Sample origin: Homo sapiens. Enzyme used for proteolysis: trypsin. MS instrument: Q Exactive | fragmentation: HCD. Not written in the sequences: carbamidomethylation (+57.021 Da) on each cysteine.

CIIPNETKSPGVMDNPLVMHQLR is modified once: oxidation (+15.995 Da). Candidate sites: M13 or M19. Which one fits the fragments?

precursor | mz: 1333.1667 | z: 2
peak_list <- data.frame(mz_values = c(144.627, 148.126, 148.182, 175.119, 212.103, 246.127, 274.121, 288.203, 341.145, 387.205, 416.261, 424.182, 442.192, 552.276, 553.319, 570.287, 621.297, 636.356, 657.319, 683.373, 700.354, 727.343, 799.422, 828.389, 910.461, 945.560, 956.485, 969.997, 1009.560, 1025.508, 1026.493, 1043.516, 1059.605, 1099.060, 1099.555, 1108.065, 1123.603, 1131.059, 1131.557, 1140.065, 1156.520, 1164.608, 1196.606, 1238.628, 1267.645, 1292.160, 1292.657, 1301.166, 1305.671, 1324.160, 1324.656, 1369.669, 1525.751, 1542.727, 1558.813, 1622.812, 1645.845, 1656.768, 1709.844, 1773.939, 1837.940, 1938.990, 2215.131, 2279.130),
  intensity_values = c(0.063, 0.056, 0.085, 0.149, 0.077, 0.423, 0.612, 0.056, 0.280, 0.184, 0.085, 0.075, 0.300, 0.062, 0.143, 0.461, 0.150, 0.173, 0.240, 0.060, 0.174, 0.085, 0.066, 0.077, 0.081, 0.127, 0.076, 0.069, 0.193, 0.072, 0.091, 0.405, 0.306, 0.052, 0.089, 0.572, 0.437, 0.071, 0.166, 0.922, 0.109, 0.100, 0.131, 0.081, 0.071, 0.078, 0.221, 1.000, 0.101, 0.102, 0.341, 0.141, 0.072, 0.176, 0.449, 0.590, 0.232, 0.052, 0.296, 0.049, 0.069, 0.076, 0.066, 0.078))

Ion evidence (y8 at 1009.560, y9 at 1123.603 and b14 at 1542.727) fits M19, not M13. The modification is on M19: CIIPNETKSPGVMDNPLVM(ox)HQLR.

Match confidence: 99%
Ion assignments: {"175.119": "y1", "288.203": "y2", "416.261": "y3", "553.319": "y4", "700.354": "y5", "799.422": "y6", "1009.560": "y8", "1123.603": "y9", "1238.628": "y10", "1369.669": "y11", "1525.751": "y13", "1622.812": "y14", "1709.844": "y15", "1837.940": "y16", "1938.990": "y17", "969.997": "y17(2+)", "2279.130": "y20", "1140.065": "y20(2+)", "1196.606": "y21(2+)", "274.121": "b2", "387.205": "b3", "727.343": "b6", "828.389": "b7", "956.485": "b8", "1043.516": "b9", "1542.727": "b14", "1656.768": "b15", "636.356": "y5-CH4SO", "945.560": "y8-CH4SO", "1059.605": "y9-CH4SO", "1305.671": "y11-CH4SO", "1558.813": "y14-CH4SO", "1645.845": "y15-CH4SO", "1773.939": "y16-CH4SO", "910.461": "y16-H2O(2+)", "2215.131": "y20-CH4SO", "1108.065": "y20-CH4SO(2+)", "1131.059": "y20-H2O(2+)", "1131.557": "y20-NH3(2+)", "1164.608": "y21-CH4SO(2+)", "1025.508": "b9-H2O", "1026.493": "b9-NH3", "246.127": "a2", "1301.166": "precursor-CH4SO(2+)", "1324.160": "precursor-H2O(2+)", "1324.656": "precursor-NH3(2+)", "212.103": "int. PN", "341.145": "int. PNE", "442.192": "int. PNET", "570.287": "int. PNETK", "657.319": "int. PNETKS"}